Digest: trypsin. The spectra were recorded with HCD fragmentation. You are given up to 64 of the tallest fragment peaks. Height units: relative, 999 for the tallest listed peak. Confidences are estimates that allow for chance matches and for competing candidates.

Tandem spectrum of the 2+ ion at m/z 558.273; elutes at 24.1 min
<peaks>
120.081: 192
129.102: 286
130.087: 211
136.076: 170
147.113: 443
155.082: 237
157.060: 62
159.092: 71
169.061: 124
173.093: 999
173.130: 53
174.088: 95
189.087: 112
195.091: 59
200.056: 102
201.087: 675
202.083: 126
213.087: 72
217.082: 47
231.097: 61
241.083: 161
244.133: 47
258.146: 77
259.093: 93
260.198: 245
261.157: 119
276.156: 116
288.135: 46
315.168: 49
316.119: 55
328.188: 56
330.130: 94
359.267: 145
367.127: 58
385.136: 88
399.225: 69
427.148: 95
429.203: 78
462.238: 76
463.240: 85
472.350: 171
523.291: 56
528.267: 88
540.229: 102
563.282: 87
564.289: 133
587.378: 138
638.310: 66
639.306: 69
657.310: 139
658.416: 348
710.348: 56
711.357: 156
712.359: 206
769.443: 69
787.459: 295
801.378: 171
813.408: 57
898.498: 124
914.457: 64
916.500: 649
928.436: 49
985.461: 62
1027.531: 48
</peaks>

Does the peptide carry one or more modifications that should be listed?
Negative.

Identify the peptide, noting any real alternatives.
NSLYDYVNK
Certainty: 0.99

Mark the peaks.
129.102 y1-H2O, 130.087 y1-NH3, 136.076 Imm-Y, 147.113 y1, 174.088 a2, 202.083 b2, 244.133 y2-NH3, 261.157 y2, 315.168 b3, 523.291 y4, 638.310 y5, 801.378 y6, 914.457 y7

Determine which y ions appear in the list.
y1, y2, y4, y5, y6 and y7.

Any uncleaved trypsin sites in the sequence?
None.